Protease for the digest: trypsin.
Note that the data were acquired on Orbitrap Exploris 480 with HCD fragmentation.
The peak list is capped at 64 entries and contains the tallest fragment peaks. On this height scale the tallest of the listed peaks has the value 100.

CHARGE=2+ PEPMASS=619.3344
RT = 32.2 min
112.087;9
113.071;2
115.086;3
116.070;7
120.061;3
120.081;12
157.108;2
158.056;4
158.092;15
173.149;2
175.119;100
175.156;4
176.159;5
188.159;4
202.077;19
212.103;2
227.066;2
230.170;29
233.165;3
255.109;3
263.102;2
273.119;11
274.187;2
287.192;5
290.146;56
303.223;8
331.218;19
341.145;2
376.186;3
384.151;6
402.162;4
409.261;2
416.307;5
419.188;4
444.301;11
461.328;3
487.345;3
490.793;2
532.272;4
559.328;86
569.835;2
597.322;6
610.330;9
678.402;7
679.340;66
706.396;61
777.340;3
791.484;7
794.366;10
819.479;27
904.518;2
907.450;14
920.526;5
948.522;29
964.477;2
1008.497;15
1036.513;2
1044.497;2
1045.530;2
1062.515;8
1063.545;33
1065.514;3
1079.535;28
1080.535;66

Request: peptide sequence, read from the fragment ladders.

Given a precursor m/z of 619.3344 and a charge of 2+, the neutral mass equals 1236.654 Da.

y ions read from the C-terminal end; the starting point is water plus a proton (19.018):
y1 175.119: +156.101 = R
y2 290.146: +115.027 = D
y3 419.188: +129.042 = E
y4 532.272: +113.084 = L/I
y5 679.340: +147.068 = F
y6 794.366: +115.026 = D
y7 907.450: +113.084 = L/I
Delta mass, final y ion to intact peptide (MH+): 330.21 = T with the terminal +229.16

b series, read from the N-terminus, beginning at a proton (1.007):
b1 331.218: +330.211 = T with the terminal +229.16
b2 444.301: +113.083 = L/I
b3 559.328: +115.027 = D
b4 706.396: +147.068 = F
b5 819.479: +113.083 = L/I
b6 948.522: +129.043 = E
b7 1063.545: +115.023 = D
From the last b ion up to MH+ less water: 156.11 = R

(+229.16)-TLDFIEDR is the matched peptide, and its calculated mass is 1236.655 Da. Caveat: nothing in these steps tells L from I.

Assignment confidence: 0.99
Identified fragments:
175.119 → y1
559.328 → b3
679.340 → y5
706.396 → b4
290.146 → y2
1063.545 → b7
230.170 → intact tag
948.522 → b6
819.479 → b5
331.218 → b1
158.092 → y1-NH3
907.450 → y7
120.081 → Imm-F
273.119 → y2-NH3
444.301 → b2
794.366 → y6
610.330 → prec-H2O 2+
112.087 → Imm-R-NH3
303.223 → a1
678.402 → a4
791.484 → a5
920.526 → a6
416.307 → a2
532.272 → y4
419.188 → y3
402.162 → y3-NH3
376.186 → LDF internal
777.340 → y6-NH3
1045.530 → b7-H2O
263.102 → DF internal
157.108 → y1-H2O